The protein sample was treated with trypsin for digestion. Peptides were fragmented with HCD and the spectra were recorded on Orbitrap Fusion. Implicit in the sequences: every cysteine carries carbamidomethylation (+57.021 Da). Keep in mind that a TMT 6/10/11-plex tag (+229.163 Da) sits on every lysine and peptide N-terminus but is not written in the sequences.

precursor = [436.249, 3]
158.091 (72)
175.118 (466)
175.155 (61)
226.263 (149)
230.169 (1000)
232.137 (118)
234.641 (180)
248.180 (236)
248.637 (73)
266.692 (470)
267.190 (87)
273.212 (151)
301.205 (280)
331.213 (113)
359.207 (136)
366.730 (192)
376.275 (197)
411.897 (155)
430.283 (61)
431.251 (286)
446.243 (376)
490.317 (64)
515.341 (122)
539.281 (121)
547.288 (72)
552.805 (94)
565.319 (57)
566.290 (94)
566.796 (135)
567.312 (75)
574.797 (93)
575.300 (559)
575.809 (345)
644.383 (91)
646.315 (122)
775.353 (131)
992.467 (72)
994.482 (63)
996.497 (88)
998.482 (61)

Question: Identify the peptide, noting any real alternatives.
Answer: TDEAEKR
Match confidence: very high

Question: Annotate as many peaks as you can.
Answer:
mz,ion
175.12,y1
266.69,y2++
366.73,y4++
431.25,y5++
331.21,b1
446.24,b2
646.32,b4
775.35,b5
158.09,y1-NH3
515.34,y2-NH3
644.38,y3-NH3
547.29,a3
230.17,intact tag

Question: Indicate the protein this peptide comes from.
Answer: PHD finger protein 12 (PHF12, Q96QT6), residues 33 to 39.

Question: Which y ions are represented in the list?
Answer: y1, y2, y4 and y5.